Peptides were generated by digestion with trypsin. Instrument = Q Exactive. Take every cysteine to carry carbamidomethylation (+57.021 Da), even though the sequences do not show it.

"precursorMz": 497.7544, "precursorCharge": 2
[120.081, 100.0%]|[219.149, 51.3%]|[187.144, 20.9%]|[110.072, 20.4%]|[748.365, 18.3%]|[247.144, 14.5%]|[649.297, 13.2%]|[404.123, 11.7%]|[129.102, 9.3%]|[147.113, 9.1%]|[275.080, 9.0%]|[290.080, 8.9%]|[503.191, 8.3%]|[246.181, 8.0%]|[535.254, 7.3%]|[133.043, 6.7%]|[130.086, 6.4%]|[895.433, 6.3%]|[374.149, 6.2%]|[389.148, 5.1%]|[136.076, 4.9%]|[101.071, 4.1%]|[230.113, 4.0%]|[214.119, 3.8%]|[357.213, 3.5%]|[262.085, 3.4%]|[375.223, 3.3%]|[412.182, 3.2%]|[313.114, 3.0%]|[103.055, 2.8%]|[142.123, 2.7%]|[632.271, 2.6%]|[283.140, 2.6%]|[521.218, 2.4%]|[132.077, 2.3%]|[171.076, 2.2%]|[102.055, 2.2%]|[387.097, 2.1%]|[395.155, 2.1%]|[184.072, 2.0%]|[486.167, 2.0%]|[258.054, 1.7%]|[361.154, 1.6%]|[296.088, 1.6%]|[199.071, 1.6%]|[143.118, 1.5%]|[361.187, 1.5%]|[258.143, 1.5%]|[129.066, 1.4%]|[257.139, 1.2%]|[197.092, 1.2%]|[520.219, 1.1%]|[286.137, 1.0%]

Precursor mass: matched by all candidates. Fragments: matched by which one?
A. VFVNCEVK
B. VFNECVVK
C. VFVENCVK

Option A. Count the b and y ions that match: 8 for A, 6 for B and 6 for C.

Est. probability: 99%
Peak identities:
147.11	y1 +K
246.18	y2 +V
375.22	y3 +E
535.25	y4 +C
649.30	y5 +N
748.37	y6 +V
895.43	y7 +F
247.14	b2 +VF
129.10	y1-H2O
130.09	y1-NH3
357.21	y3-H2O
632.27	y5-NH3
219.15	a2
214.12	internal VN
262.09	internal CE-CO
275.08	internal NC
290.08	internal CE
361.19	internal FVN
374.15	internal VNC
389.15	internal CEV
404.12	internal NCE
503.19	internal VNCE
521.22	internal FVNC
102.06	imm(E)
120.08	imm(F)
133.04	imm(C(cam))